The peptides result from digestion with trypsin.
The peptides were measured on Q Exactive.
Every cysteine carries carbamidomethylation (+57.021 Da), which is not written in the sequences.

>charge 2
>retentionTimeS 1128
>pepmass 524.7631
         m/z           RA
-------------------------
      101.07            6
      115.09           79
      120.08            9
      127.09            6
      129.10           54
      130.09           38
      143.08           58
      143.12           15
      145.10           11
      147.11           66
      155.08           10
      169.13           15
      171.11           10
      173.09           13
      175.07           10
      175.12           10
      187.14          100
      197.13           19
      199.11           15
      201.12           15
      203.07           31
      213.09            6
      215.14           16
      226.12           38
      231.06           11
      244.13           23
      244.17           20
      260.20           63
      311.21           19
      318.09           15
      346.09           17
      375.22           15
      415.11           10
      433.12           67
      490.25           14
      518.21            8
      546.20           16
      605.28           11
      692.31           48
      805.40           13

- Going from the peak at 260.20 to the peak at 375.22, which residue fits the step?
  Gap: 115.02 | Match: aspartate (D) | Residue mass: 115.03

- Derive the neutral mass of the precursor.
  1047.512 Da, obtained as 2 × (m/z − 1.00728).

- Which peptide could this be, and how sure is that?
  AATLSDDDIK (secure)

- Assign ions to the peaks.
  - 187.14: int. TL-28
- 115.09: a2
- 433.12: int. SDDD
- 147.11: y1
- 260.20: y2
- 143.08: b2
- 129.10: y1-18
- 692.31: y6
- 130.09: y1-17
- 226.12: b3-18
- 203.07: int. SD
- 244.13: b3
- 197.13: int. TL-18
- 346.09: int. DDD
- 215.14: int. TL
- 375.22: y3
- 201.12: int. LS
- 318.09: int. SDD
- 490.25: y4
- 173.09: int. AT
- 805.40: y7
- 145.10: int. AT-28
- 231.06: int. DD
- 605.28: y5
- 175.07: int. SD-28
- 155.08: int. AT-18

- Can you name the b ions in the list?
  b2 and b3.